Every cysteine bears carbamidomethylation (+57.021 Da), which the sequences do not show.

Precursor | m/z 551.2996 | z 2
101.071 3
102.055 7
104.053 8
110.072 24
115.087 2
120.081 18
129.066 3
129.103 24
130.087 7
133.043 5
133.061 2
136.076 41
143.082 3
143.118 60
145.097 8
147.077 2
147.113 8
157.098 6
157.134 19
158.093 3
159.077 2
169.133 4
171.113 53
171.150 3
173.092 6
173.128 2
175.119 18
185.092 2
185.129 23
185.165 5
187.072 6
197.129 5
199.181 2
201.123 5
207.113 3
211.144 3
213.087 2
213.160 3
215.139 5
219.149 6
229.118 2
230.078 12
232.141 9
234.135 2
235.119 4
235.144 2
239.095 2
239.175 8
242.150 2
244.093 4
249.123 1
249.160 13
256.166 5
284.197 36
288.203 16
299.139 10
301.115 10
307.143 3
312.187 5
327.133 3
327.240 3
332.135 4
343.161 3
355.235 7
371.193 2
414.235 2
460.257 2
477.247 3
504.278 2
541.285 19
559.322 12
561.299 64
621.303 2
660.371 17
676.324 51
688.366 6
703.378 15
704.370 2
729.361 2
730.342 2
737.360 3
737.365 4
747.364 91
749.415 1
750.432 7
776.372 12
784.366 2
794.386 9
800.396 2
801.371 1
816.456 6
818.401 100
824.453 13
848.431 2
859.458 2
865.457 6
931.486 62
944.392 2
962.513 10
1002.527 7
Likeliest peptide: AVLAADGSELR
Assignment confidence: very strong
Modifications: none; Mass error: +1.9 ppm; Bonds covered: 8 of 10; Neutral mass: 1100.585 Da; Residues the ladder does not order: A1-V2, S8-E9
Matched peaks: 102.055: E immonium; 115.087: internal-AA-CO; 143.082: internal-AA; 143.118: a_2; 157.134: internal-LA-CO; 158.093: y_1-NH3; 159.077: internal-AD-CO; 171.113: b_2; 175.119: y_1; 185.129: internal-LA; 185.165: internal-VL-CO; 187.072: internal-AD; 213.160: internal-VL; 244.093: internal-ADG; 256.166: internal-LAA; 284.197: b_3; 288.203: y_2; 327.240: a_4; 355.235: b_4; 371.193: internal-LAAD; 504.278: y_4; 561.299: y_5; 676.324: y_6; 730.342: y_7-NH3; 747.364: y_7; 800.396: y_8-H2O; 801.371: y_8-NH3; 818.401: y_8; 931.486: y_9

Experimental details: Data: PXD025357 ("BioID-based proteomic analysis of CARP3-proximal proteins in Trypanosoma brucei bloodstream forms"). Taxonomy: Trypanosoma brucei. BioID streptavidin enrichment; short SDS-PAGE single band, reduction, alkylation, in-gel trypsin digest; nanoLC C18 108 min gradient on Q Exactive, positive mode, top-12 data-dependent HCD. The sample: material: cells; time: bloodstream form. Cleavage enzyme: trypsin. The spectra were recorded on Q Exactive. Note that fragments of known charge are reported as if singly charged.